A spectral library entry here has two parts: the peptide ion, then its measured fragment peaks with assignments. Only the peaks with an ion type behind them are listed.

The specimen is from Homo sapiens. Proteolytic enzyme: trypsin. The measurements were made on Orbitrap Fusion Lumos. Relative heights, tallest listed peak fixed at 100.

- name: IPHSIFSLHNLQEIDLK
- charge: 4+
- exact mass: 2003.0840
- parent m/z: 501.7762
|| m/e || relative abundance || assignment ||
|| 183.15 || 100 || a2 ||
|| 211.14 || 53 || b2 ||
|| 260.20 || 33 || y2 ||
|| 322.15 || 5 || internal PHS ||
|| 375.23 || 11 || y3 ||
|| 478.26 || 5 || y8-17^2 ||
|| 488.31 || 7 || y4 ||
|| 530.32 || 6 || b5-18 ||
|| 555.30 || 10 || y9^2 ||
|| 573.80 || 8 || b10^2 ||
|| 617.35 || 8 || y5 ||
|| 630.35 || 5 || b11^2 ||
|| 631.01 || 6 || y16^3 ||
|| 828.95 || 6 || y14^2 ||
How sure: confident, 99%